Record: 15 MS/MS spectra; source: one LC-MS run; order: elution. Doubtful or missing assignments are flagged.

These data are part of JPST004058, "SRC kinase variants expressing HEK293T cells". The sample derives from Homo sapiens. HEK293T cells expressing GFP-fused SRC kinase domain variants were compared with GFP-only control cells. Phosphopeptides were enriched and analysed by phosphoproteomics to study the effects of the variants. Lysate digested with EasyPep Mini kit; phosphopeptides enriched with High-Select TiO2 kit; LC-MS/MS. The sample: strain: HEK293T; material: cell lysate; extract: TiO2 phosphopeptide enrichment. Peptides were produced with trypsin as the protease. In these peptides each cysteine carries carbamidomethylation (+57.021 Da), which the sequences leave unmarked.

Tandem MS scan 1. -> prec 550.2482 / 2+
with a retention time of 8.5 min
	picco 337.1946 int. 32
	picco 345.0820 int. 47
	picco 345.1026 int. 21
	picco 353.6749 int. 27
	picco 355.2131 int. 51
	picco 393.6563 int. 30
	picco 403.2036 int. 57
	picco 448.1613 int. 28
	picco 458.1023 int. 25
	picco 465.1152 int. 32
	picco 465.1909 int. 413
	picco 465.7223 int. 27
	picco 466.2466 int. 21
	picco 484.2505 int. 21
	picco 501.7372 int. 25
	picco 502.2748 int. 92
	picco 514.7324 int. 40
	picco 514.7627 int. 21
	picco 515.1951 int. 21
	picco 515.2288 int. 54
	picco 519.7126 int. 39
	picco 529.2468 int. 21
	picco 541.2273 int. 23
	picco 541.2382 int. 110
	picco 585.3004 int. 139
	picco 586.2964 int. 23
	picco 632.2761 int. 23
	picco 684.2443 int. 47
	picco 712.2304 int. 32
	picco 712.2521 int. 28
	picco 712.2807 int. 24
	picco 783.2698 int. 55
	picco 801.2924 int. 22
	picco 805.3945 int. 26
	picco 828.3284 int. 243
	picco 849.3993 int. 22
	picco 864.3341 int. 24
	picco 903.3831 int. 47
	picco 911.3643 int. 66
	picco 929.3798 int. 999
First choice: AVTY(ph)TEHAK - very high
Error: +6.5 ppm; Cleavages seen: 6 of 8; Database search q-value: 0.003
Peak labels:
- y7, 929.3798
- y7++, 465.1909
- y6, 828.3284
- y5, 585.3004
- parent-H2O++, 541.2382
- y7-H2O, 911.3643
- y3, 355.2131
- y8++, 514.7324
- b7-H2O, 864.3341
- b4, 515.1951
- y4-H2O, 466.2466
- y4, 484.2505

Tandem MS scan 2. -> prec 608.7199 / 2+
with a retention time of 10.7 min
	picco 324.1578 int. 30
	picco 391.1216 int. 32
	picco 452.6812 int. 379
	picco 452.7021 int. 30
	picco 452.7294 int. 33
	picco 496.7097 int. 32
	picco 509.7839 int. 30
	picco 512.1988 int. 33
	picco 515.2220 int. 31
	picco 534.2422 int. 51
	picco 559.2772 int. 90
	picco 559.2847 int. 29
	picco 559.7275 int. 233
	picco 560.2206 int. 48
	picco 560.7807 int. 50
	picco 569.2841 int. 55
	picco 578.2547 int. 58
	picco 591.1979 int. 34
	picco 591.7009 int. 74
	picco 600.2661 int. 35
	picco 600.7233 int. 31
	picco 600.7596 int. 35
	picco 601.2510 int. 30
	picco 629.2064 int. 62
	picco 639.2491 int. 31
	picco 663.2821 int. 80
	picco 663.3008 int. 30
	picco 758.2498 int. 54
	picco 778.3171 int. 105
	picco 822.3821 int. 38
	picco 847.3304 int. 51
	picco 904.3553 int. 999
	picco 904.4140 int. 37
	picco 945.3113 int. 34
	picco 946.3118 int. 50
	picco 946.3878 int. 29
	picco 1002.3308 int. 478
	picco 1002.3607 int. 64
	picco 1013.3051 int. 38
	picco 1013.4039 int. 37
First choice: DVGS(ph)DEEEEK - very high
Error: +5.9 ppm; Cleavages seen: 5 of 9; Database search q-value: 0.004
Peak labels:
- y8-H3PO4, 904.3553
- y8, 1002.3308
- y8-H3PO4++, 452.6812
- parent-H3PO4++, 559.7275
- y6, 778.3171
- y5, 663.2821
- y4, 534.2422
- y7-H3PO4, 847.3304
- y7, 945.3113

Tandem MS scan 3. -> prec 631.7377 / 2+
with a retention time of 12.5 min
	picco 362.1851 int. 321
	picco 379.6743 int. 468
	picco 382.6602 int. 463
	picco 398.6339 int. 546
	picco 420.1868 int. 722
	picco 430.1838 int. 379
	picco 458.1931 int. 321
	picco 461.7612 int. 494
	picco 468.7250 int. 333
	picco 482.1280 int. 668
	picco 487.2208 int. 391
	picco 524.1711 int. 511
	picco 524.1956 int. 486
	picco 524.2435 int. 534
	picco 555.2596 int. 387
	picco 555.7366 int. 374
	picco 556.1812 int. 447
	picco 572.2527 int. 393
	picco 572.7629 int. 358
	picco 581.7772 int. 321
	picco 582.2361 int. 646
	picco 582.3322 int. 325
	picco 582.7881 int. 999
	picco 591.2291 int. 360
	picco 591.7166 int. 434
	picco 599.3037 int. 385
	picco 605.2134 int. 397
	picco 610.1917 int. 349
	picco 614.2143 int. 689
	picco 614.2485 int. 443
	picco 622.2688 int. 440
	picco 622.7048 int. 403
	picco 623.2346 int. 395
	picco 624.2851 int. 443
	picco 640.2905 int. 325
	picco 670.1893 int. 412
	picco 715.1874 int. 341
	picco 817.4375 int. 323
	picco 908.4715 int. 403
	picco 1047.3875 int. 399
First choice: unknown

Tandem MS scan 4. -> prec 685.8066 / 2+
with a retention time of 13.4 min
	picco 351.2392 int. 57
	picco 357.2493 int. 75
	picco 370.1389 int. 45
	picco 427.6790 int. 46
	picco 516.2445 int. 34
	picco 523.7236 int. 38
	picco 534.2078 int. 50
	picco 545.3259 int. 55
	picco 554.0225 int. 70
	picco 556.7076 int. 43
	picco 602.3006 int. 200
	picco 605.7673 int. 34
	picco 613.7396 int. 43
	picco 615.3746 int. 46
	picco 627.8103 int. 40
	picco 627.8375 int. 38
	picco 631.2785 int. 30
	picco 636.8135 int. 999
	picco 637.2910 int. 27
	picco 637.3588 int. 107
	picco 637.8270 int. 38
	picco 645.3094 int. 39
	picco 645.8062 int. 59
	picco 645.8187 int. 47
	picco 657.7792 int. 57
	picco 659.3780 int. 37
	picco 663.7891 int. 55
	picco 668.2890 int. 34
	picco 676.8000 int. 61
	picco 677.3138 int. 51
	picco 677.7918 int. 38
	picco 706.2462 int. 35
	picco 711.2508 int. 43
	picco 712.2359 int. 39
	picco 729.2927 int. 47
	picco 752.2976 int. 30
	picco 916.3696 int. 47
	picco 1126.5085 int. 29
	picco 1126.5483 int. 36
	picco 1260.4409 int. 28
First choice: S(ph)GGSGERN(deam)STPLK - very low
Peak labels:
- parent-H3PO4++, 636.8135
- y12++, 602.3006
- y3, 357.2493
- parent-H2O++, 676.8000
- y5, 545.3259
- b10-H3PO4, 916.3696
- b7, 711.2508
- b12-H3PO4, 1126.5085

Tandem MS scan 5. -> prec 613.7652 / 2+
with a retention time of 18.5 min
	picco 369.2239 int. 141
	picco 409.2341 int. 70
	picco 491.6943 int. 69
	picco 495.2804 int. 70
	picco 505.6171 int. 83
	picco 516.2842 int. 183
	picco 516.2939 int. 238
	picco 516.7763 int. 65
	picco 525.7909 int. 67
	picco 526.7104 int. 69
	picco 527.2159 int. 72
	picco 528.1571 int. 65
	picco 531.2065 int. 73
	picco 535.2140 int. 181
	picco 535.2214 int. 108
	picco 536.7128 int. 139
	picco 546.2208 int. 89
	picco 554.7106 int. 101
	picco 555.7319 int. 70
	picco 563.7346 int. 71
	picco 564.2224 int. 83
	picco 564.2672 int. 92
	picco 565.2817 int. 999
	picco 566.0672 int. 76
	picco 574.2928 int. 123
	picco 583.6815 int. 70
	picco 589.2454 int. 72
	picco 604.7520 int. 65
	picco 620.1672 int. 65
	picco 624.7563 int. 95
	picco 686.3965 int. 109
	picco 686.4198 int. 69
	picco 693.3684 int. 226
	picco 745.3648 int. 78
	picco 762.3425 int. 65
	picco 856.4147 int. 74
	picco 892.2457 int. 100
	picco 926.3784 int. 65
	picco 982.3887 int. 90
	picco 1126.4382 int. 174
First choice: VGSGTY(ph)GDVYK picked at isotope +1 - very low; VGSGTYGDVY(ph)K picked at isotope +1 - very low
Same sequence; the site is what is uncertain.
Peak labels, taking the likeliest candidate:
- y9++, 535.2140
- y10, 1126.4382
- y10-H2O++, 554.7106
- parent-H3PO4++, 564.2672
- y8, 982.3887
- y9-NH3++ M+1, 527.2159
- y10++, 563.7346
- y8++, 491.6943
- y9-NH3++, 526.7104
- parent-NH3++, 604.7520

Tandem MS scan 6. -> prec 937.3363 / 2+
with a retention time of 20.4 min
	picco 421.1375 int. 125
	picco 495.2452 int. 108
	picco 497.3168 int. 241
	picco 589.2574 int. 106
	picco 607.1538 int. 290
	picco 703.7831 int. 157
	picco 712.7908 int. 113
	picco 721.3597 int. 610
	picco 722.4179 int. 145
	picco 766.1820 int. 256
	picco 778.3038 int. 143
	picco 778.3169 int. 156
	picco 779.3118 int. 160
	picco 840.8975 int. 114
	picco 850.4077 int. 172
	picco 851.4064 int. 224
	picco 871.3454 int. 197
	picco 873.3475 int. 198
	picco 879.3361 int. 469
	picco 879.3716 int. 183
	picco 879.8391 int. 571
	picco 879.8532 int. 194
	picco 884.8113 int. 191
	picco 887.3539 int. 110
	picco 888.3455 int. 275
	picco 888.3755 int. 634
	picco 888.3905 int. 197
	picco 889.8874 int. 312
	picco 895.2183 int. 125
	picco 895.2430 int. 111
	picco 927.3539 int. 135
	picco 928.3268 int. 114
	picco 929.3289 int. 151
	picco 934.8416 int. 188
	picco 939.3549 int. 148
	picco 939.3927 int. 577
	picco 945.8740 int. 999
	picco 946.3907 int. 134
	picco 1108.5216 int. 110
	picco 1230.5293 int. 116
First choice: IDHQNIEEECSS(ph)MDS - low; IDHQNIEEECS(ph)SMDS - low
Same sequence; the site is what is uncertain.
Peak labels, taking the likeliest candidate:
- b6, 721.3597
- parent-H3PO4++, 888.3455
- y6, 766.1820
- b14++, 884.8113
- b7, 850.4077
- b13-H3PO4++, 778.3169
- y4-H3PO4, 421.1375
- y7, 895.2183
- parent-H2O++, 928.3268
- b12-H3PO4++, 712.7908

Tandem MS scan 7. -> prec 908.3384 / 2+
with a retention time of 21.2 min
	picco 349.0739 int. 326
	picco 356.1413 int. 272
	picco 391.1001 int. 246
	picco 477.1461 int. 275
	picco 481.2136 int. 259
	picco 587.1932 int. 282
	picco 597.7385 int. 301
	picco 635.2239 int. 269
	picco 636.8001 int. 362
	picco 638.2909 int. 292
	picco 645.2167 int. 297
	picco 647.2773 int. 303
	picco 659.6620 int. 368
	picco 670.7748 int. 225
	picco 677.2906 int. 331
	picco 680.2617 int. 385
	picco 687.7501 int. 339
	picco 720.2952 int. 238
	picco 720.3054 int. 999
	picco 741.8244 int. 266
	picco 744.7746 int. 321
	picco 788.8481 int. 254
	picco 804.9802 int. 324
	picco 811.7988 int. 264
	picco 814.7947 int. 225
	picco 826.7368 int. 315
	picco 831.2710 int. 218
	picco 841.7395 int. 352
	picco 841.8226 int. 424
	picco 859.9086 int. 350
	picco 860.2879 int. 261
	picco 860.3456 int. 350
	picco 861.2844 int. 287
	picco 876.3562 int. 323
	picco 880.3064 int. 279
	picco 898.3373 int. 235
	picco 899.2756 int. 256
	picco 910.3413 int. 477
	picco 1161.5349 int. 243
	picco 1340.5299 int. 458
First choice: KPEDPEECPEEVY(ph)D - low
Peak labels:
- b12++, 720.3054
- b11, 1340.5299
- b13++, 841.8226
- b10-NH3++, 597.7385
- b11++, 670.7748
- y6, 831.2710

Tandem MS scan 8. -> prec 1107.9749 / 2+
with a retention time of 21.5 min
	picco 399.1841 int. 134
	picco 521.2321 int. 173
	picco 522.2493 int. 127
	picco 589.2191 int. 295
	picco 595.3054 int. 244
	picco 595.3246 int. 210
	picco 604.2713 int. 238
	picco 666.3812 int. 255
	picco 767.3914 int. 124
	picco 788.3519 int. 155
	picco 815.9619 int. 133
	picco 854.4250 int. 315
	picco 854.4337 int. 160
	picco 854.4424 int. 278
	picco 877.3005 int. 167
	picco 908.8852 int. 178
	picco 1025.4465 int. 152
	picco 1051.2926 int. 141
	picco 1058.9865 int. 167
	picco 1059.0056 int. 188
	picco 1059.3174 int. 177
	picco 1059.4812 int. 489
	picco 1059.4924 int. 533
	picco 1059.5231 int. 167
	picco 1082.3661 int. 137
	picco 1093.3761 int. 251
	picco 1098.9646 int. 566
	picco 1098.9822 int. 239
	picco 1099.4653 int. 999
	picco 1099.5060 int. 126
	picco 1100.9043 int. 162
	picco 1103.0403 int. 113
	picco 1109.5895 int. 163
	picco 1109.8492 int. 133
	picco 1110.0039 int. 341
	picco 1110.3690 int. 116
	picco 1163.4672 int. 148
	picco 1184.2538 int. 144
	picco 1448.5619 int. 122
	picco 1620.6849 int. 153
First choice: PAETPVATSPTATDS(ph)TSGDSSR - very low; PAETPVATSPTATDSTS(ph)GDSSR - very low; PAETPVATSPTAT(ph)DSTSGDSSR - very low
Same sequence; the site is what is uncertain.
Peak labels, taking the likeliest candidate:
- parent-NH3++, 1099.4653
- parent-H2O++, 1098.9646
- b9, 854.4250
- b6, 595.3054
- y18++, 908.8852
- y5, 521.2321
- parent-H3PO4++, 1058.9865
- b4, 399.1841
- b8, 767.3914
- y14, 1448.5619

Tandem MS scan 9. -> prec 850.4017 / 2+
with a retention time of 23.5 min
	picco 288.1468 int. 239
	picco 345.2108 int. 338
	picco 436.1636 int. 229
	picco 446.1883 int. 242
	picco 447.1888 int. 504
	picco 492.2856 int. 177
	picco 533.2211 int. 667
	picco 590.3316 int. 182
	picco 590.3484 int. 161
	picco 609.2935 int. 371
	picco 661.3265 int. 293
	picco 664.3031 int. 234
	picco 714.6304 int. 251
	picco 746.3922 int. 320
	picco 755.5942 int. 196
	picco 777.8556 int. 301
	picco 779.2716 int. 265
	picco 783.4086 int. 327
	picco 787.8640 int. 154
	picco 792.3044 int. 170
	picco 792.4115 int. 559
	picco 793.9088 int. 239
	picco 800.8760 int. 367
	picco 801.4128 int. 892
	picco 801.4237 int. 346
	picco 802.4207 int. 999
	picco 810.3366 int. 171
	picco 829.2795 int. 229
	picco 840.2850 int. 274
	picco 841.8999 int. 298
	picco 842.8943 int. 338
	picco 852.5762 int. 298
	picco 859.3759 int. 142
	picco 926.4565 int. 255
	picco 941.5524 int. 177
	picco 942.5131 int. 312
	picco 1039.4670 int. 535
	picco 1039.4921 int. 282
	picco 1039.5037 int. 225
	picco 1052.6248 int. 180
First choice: DTTQSKPVSS(ph)PFPTK - low; DTTQSKPVS(ph)SPFPTK - very low
Same sequence; the site is what is uncertain.
Peak labels, taking the likeliest candidate:
- parent-H3PO4++, 801.4128
- b5, 533.2211
- y3, 345.2108
- parent-NH3++, 841.8999
- b6, 661.3265
- y9, 1039.4921
- b9-H2O, 926.4565
- b4, 446.1883
- y4, 492.2856

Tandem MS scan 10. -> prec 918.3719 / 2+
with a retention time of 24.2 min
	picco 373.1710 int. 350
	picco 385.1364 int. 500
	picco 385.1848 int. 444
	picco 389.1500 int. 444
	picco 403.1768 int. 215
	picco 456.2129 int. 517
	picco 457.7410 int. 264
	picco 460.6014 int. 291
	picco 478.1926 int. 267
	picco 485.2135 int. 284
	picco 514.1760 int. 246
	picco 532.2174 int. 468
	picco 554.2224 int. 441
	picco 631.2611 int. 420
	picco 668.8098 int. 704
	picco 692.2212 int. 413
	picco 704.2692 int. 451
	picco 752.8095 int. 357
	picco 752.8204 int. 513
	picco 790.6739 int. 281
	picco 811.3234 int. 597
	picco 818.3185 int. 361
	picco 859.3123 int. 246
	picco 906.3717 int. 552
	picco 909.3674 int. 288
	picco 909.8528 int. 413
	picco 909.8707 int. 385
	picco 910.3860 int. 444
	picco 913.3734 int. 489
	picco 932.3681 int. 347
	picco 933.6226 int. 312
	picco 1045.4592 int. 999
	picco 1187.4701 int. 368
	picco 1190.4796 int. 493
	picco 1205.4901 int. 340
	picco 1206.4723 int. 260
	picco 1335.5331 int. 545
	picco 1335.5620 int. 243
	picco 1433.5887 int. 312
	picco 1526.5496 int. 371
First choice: ESDAVECLNY(ph)QHYK - moderate; ESDAVECLNYQHY(ph)K - very low
Same sequence; the site is what is uncertain.
Peak labels, taking the likeliest candidate:
- y7, 1045.4592
- y11++, 752.8204
- b4-H2O, 385.1364
- int. VEC, 389.1500
- b6, 631.2611
- parent-NH3++, 909.8528
- parent-H2O++ M+1, 909.8707
- b12, 1526.5496
- y5, 818.3185
- int. SDAV, 373.1710
- y6, 932.3681
- y8, 1205.4901
- y10, 1433.5887
- parent-H2O++, 909.3674

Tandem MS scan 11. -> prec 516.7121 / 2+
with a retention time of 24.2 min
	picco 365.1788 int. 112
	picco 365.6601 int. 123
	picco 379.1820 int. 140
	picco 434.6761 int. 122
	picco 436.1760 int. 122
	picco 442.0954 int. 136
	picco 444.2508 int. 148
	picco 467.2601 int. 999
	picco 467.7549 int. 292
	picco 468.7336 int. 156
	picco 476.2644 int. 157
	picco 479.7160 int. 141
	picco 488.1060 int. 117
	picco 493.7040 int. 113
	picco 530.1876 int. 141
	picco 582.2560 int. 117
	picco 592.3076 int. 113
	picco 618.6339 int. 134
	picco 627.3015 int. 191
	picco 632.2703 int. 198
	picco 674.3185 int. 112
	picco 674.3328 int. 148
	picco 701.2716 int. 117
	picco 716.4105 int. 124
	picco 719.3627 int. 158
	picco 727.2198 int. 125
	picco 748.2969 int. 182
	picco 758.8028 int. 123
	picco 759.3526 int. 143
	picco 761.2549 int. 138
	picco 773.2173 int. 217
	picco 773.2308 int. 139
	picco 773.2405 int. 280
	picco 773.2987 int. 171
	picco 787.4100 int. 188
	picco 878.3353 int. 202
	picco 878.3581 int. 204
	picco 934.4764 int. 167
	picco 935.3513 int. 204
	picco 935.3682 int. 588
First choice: PGMDY(ph)ELK - moderate
Peak labels:
- b6, 773.2173
- y7, 935.3513
- y6, 878.3353
- y4, 632.2703

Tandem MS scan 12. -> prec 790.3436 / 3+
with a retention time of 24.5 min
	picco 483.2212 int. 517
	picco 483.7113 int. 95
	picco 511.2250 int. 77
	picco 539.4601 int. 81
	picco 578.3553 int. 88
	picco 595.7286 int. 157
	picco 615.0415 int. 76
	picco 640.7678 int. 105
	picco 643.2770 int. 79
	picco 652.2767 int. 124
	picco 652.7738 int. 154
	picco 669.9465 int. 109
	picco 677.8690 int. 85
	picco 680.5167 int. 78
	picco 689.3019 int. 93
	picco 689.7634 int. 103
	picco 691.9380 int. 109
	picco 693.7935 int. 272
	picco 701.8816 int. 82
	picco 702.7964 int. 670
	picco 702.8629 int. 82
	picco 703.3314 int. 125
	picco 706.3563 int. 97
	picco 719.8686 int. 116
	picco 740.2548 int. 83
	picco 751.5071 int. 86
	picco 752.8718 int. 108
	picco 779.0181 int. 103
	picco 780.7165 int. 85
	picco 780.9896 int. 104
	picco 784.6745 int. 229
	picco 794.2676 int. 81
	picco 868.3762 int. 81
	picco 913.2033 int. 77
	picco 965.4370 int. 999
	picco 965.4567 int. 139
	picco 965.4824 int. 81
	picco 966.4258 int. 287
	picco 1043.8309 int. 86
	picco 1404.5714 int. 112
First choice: DNEEREQSSDLTPSGDVS(ph)PVK - low
Peak labels:
- y9, 965.4370
- b12++, 702.7964
- y9++, 483.2212
- b12-H2O++, 693.7935
- parent-NH3+++, 784.6745
- b10++, 595.7286
- b11++ M+1, 652.7738
- b11++, 652.2767
- b12, 1404.5714
- y8, 868.3762
- b11-H2O++, 643.2770

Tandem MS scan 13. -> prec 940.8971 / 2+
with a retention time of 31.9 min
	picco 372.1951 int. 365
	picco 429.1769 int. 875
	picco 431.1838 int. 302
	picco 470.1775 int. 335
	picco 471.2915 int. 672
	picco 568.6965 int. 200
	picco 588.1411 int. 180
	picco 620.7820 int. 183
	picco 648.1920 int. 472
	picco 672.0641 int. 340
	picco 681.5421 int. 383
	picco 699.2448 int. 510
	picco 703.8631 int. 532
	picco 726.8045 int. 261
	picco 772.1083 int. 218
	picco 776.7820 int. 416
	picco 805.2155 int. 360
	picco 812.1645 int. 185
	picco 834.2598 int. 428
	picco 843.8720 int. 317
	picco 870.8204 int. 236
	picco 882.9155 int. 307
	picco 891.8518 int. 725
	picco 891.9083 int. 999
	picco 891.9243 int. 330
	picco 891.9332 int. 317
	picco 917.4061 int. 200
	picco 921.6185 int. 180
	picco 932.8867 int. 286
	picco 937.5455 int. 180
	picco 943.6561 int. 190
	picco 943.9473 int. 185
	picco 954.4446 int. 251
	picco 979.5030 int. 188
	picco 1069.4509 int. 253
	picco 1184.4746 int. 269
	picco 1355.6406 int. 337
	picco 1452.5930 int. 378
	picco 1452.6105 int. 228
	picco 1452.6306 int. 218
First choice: PAMEPGNGSLDLGGDS(ph)AGR - moderate
Peak labels:
- parent-H3PO4++, 891.9083
- b4, 429.1769
- y7, 699.2448
- y4-H3PO4, 372.1951
- y4, 470.1775
- y12, 1184.4746
- y15++, 726.8045
- b11, 1069.4509
- b10, 954.4446
- y15, 1452.6105

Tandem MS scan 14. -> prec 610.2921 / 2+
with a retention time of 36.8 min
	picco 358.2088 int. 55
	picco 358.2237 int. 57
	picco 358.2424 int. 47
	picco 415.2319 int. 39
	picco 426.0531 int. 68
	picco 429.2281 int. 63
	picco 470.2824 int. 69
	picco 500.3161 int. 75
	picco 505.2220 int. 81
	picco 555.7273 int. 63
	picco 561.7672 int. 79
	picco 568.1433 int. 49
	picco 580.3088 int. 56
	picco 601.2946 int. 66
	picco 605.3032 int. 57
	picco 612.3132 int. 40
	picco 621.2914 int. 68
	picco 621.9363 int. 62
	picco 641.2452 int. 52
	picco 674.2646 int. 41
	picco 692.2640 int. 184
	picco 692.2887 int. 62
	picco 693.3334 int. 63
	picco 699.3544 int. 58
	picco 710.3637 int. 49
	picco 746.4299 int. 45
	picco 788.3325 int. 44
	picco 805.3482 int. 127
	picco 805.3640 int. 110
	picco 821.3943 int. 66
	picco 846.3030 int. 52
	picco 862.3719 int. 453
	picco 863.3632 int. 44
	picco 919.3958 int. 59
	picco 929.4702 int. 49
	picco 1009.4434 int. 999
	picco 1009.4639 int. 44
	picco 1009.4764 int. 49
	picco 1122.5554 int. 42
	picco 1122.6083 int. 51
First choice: PIFGLTSNY(ph)K - very high
Error: +0.9 ppm; Cleavages seen: 5 of 9
Peak labels:
- y8, 1009.4434
- y7, 862.3719
- y5, 692.2640
- y6, 805.3482
- y8++, 505.2220
- y9++, 561.7672
- parent-H2O++, 601.2946
- b3, 358.2088
- y6-NH3, 788.3325
- y5-H2O, 674.2646
- b4, 415.2319

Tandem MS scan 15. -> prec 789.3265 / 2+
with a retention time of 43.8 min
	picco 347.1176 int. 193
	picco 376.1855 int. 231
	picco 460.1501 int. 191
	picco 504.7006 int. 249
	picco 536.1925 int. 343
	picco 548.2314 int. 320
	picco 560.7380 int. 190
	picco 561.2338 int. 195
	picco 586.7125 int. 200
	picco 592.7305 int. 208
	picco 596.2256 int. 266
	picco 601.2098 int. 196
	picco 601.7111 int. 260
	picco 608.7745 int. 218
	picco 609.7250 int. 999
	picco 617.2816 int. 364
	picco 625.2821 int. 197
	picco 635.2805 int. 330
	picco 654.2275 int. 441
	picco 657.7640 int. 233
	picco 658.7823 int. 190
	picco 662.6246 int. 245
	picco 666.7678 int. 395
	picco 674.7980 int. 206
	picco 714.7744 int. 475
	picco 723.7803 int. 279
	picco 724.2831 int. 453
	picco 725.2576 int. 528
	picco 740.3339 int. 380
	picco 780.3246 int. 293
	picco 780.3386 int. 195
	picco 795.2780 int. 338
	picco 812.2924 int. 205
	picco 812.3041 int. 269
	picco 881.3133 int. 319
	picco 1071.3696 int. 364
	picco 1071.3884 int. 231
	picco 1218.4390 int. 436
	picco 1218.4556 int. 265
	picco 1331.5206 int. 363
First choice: RNSS(ph)EASSGDFLDL - low; RNS(ph)SEASSGDFLDL - low
Same sequence; the site is what is uncertain.
Peak labels, taking the likeliest candidate:
- b11++, 609.7250
- b6, 725.2576
- b13-H2O++, 714.7744
- b13++ M+1, 724.2831
- b5, 654.2275
- b11, 1218.4390
- parent-H3PO4++, 740.3339
- b12-H3PO4++, 617.2816
- b10, 1071.3696
- b12, 1331.5206
- b10++, 536.1925
- b7-NH3, 795.2780
- b8-H2O, 881.3133
- parent-H2O++, 780.3246
- b13++, 723.7803
- b11-NH3++ M+1, 601.7111
- b12-NH3++, 657.7640
- int. DFL, 376.1855
- b13-H3PO4++, 674.7980
- b7, 812.2924
- b11-NH3++, 601.2098
- int. SSGD, 347.1176
- b11-H3PO4++, 560.7380